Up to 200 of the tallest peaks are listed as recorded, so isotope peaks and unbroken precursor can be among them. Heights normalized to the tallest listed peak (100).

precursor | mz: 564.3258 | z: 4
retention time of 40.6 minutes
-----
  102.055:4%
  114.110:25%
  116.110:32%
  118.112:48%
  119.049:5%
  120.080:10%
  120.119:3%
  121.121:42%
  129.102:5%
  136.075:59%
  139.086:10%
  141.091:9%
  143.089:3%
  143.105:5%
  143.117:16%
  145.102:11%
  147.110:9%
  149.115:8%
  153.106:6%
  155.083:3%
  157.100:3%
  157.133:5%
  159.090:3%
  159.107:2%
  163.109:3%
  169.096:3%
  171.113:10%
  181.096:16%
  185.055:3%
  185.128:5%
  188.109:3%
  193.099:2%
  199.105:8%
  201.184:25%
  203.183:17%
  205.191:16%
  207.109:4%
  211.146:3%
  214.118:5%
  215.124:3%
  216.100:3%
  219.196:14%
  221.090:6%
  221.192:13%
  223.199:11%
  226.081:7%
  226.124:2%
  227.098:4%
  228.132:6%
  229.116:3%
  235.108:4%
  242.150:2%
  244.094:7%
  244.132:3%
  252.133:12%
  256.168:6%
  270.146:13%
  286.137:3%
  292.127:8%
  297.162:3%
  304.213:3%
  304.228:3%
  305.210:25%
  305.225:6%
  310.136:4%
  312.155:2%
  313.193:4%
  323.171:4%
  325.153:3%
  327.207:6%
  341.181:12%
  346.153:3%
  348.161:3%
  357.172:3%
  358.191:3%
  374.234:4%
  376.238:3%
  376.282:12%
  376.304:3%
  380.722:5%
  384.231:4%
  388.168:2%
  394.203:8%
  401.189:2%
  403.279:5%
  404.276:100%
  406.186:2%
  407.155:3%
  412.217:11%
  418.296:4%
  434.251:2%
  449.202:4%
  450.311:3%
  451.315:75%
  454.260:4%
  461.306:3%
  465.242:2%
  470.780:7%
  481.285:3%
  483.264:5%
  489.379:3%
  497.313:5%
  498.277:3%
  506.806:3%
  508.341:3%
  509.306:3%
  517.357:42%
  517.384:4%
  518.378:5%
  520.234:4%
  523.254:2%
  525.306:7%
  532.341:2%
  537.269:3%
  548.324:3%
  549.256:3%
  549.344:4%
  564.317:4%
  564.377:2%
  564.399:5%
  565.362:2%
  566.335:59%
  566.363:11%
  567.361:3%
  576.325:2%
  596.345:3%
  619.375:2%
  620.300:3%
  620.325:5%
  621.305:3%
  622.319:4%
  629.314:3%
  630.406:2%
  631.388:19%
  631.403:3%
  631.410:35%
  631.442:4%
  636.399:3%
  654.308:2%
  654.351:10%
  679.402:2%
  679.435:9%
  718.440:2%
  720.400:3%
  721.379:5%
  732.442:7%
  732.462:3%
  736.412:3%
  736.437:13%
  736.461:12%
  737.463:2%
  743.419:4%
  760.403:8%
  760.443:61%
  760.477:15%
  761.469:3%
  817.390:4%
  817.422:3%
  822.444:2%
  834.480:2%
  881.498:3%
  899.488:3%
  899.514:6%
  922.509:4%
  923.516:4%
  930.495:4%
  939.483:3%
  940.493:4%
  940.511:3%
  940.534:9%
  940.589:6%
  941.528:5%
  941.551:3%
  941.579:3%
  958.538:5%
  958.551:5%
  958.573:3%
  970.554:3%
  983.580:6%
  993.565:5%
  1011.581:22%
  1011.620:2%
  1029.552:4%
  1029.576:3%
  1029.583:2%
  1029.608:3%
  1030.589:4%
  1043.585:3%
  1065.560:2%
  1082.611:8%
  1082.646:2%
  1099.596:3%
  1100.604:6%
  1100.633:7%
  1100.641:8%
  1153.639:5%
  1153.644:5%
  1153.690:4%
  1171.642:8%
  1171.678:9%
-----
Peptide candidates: {"[iTRAQ8plex]-VINEPTAAALAYGLDK[iTRAQ8plex]": "99%"}
Modifications: an iTRAQ 8-plex tag on the N-terminus and an iTRAQ 8-plex tag on K16; Calculated mass: 2253.2830 Da; Mass error: -3.9 ppm; Backbone bonds with an ion: 14 of 15; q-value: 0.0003; Observed mass: 2253.274 Da; Residues whose order the peaks leave open: P5-T6
Marked peaks: E immonium = 102.055 | reporter ion = 114.110 | reporter ion = 116.110 | reporter ion = 118.112 | reporter ion = 120.119 | reporter ion = 121.121 | Y immonium = 136.075 | internal GL-CO = 143.117 | internal AL-CO = 157.133 | internal GL = 171.113 | internal AL = 185.128 | internal AAA = 214.118 | internal NE-CO = 216.100 | internal YG = 221.090 | internal NE-H2O = 226.081 | internal AY = 235.108 | internal NE = 244.094 | internal PTA-H2O = 252.133 | internal AAL = 256.168 | internal PTA = 270.146 | internal GLD = 286.137 | internal AYG = 292.127 | tag ion = 305.210 | internal PTAA = 341.181 | a(1) = 376.282 | b(1) = 404.276 | internal PTAAA = 412.217 | internal YGLD = 449.202 | y(1) = 451.315 | a(2) = 489.379 | b(2) = 517.357 | internal PTAAAL = 525.306 | y(2)-H2O = 548.324 | y(2) = 566.335 | b(3) = 631.410 | y(3) = 679.435 | y(4)-H2O = 718.440 | y(4) = 736.461 | y(4) 13C = 737.463 | b(4)-NH3 = 743.419 | b(4) = 760.443 | y(5)-H2O = 881.498 | y(5) = 899.514 | b(6)-H2O = 940.534 | b(6) = 958.551 | y(6) = 970.554 | b(7)-H2O = 1011.581 | b(7) = 1029.583 | b(8)-H2O = 1082.611 | b(8) = 1100.633 | b(9)-H2O = 1153.644 | b(9) = 1171.678

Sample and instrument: The sample is from Felis catus. Experimental condition: time: 7 days post-infection. Proteolysis was carried out with trypsin. Data were collected on TripleTOF 5600.